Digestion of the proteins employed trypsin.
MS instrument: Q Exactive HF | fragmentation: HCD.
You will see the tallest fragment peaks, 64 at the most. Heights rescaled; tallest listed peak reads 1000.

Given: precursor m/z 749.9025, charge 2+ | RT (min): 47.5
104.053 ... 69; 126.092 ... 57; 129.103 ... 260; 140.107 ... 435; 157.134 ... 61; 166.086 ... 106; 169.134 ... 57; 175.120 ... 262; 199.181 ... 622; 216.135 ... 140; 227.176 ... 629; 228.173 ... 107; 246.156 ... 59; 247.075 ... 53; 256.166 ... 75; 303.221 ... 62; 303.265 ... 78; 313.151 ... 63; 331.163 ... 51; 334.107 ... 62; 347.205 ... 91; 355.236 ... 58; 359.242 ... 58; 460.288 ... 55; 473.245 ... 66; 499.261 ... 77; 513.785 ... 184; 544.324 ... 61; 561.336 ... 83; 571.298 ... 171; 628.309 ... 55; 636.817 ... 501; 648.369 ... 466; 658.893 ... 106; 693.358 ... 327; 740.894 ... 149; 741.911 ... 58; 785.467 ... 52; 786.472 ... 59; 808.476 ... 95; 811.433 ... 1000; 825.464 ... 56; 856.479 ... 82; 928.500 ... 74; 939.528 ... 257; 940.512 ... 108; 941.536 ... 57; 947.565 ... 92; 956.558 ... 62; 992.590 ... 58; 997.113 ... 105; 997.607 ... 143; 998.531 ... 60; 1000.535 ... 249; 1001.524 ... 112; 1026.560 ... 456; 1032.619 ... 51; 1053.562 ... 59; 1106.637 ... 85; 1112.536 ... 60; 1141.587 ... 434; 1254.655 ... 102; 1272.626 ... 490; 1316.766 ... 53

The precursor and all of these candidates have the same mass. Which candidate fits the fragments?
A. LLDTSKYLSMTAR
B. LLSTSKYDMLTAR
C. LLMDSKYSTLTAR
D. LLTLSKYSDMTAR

(C)
Ion types: b and y; matched: 7 for A, 9 for B, 17 for C and 7 for D.

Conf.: confident, 99%
Identified fragments:
- y1+ +R, 175.120
- y2+ +A, 246.156
- y3+ +T, 347.205
- y4+ +L, 460.288
- y5+ +T, 561.336
- y6+ +S, 648.369
- y7+ +Y, 811.433
- y8+ +K, 939.528
- y9+ +S, 1026.560
- y9++, 513.785
- y10+ +D, 1141.587
- y10++, 571.298
- y11+ +M, 1272.626
- y11++, 636.817
- y12++ +L, 693.358
- b2+ +LL, 227.176
- b4+ +MD, 473.245
- y11-NH3++, 628.309
- a2+, 199.181
- p-H2O++, 740.894
- int(SK), 216.135
- int(MD), 247.075
- int(DSK-H2O), 313.151
- int(DSK), 331.163
- int(MDS), 334.107
- imm(M), 104.053